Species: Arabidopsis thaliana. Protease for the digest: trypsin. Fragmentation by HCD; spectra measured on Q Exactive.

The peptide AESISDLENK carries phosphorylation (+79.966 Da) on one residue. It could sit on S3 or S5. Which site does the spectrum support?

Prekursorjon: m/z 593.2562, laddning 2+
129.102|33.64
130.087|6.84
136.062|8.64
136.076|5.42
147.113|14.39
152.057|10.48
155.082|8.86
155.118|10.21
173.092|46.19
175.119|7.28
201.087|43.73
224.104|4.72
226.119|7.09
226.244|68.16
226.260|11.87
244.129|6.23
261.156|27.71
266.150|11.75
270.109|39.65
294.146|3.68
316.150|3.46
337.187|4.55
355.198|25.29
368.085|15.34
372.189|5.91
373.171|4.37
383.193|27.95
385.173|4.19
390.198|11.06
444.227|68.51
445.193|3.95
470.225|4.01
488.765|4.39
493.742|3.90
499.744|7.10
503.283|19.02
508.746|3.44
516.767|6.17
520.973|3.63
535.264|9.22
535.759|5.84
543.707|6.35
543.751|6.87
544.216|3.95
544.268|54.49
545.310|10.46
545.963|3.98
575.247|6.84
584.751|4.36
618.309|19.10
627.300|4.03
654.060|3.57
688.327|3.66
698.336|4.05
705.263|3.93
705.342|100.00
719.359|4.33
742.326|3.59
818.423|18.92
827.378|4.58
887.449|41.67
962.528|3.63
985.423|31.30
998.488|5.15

site: S3 | peptide: AES(ph)ISDLENK. Looking at b3 at 368.085, y6 at 705.342 and y7 at 818.423, the match is with S3, not with S5.

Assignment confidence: 99%
Fragment annotation: 129.102 y1-H2O; 130.087 y1-NH3; 147.113 y1; 173.092 a2; 201.087 b2; 244.129 y2-NH3; 261.156 y2; 270.109 b3-H3PO4; 316.150 int. ISD; 368.085 b3; 372.189 y3-H2O; 373.171 y3-NH3; 383.193 b4-H3PO4; 390.198 y3; 444.227 y8-H3PO4++; 445.193 int. SDLE; 470.225 b5-H3PO4; 503.283 y4; 508.746 y9-H3PO4++; 544.268 precursor-H3PO4++; 618.309 y5; 698.336 b7-H3PO4; 705.342 y6; 818.423 y7; 827.378 b8-H3PO4; 887.449 y8-H3PO4; 985.423 y8